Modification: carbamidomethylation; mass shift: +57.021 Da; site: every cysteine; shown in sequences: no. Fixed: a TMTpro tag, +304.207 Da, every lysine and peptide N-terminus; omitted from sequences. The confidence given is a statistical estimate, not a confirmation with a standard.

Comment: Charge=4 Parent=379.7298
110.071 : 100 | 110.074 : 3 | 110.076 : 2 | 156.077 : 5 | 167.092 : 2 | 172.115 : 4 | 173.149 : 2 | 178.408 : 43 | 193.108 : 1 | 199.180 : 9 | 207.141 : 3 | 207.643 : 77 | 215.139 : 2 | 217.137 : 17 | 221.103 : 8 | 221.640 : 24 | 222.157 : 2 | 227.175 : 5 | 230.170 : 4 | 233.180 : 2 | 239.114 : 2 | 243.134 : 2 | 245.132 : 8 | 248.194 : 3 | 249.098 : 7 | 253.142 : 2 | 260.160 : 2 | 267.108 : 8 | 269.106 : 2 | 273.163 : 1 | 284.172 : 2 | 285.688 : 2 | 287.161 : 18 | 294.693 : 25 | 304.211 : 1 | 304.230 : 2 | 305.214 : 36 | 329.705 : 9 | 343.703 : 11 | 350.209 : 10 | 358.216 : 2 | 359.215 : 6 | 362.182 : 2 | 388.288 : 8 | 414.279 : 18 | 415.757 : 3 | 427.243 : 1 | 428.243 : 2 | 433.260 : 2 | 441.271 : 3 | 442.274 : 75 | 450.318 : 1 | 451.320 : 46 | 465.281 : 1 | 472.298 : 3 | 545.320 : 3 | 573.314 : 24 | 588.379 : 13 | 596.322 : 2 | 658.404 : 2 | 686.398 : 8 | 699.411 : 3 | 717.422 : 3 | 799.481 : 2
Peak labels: 451.320 is y1 +K, 588.379 is y2 +H, 294.693 is y2 2+, 717.422 is y3 +E, 359.215 is y3 2+, 415.757 is y4 2+ +I, 472.298 is y5 2+ +I, 442.274 is b1 +H, 221.640 is b1 2+, 573.314 is b2 +M, 287.161 is b2 2+, 686.398 is b3 +I, 343.703 is b3 2+, 799.481 is b4 +I, 699.411 is y3-H2O, 350.209 is y3-H2O 2+, 414.279 is a1, 545.320 is a2, 658.404 is a3, 199.180 is internal-II-CO, 215.139 is internal-IE-CO, 217.137 is internal-MI-CO, 227.175 is internal-II, 239.114 is internal-EH-CO, 243.134 is internal-IE, 245.132 is internal-MI, 249.098 is internal-EH-H2O, 267.108 is internal-EH, 358.216 is internal-MII, 110.071 is immonium H, 305.214 is intact tag
Candidate sequences:
1. HMIIEHK, 0.50
2. HMLLEHK, 0.50
Precursor neutral mass: 1514.890 Da

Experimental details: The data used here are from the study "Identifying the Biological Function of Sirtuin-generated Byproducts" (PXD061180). Organism: Homo sapiens. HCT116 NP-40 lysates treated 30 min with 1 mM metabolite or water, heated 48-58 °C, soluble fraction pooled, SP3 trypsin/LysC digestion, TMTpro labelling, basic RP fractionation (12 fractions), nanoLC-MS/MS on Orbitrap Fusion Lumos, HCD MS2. Protein cleavage by trypsin. MS2 spectra: HCD, acquired on Orbitrap Fusion Lumos.